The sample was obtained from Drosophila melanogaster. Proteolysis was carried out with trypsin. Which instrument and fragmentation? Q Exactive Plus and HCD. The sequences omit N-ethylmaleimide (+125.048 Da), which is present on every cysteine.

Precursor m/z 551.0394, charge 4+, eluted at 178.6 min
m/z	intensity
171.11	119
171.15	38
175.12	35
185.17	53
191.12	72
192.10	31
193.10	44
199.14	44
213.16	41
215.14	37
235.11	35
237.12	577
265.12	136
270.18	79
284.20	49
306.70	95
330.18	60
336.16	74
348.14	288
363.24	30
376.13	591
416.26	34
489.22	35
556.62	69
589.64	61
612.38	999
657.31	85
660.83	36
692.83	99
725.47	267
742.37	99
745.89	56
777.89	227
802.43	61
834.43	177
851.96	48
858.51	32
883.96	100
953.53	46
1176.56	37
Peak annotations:
| m/z | ion |
|---|---|
| 237.12 | a2 |
| 777.89 | y14^2 |
| 834.43 | y15^2 |
| 265.12 | b2 |
| 883.96 | y16^2 |
| 692.83 | y12^2 |
| 742.37 | y13^2 |
| 657.31 | y11^2 |
| 270.18 | internal AVV |
| 336.16 | b3 |
| 556.62 | y15^3 |
| 802.43 | y15-CH4SO^2 |
| 589.64 | y16^3 |
| 745.89 | y14-CH4SO^2 |
| 284.20 | internal VLA |
| 851.96 | y16-CH4SO^2 |
| 1176.56 | y10 |
| 660.83 | y12-CH4SO^2 |
Candidate peptides:
1. TYAVVLAVAHSVFHHM[Oxidation]GAFK | fairly high
Mods: oxidation on M16 | Chemical formula: C103H153N27O25S | Calculated mass: 2200.1252 Da | Precursor mass error: +1.5 ppm | Share of listed intensity explained: 41% | Precursor neutral mass: 2200.128 Da
Another precursor seems to contribute: FCIPVLQR [z=2] - y1 175.12, b2 376.13, y3 416.26, b3 489.22, y5 612.38, y6 725.47, y7 953.53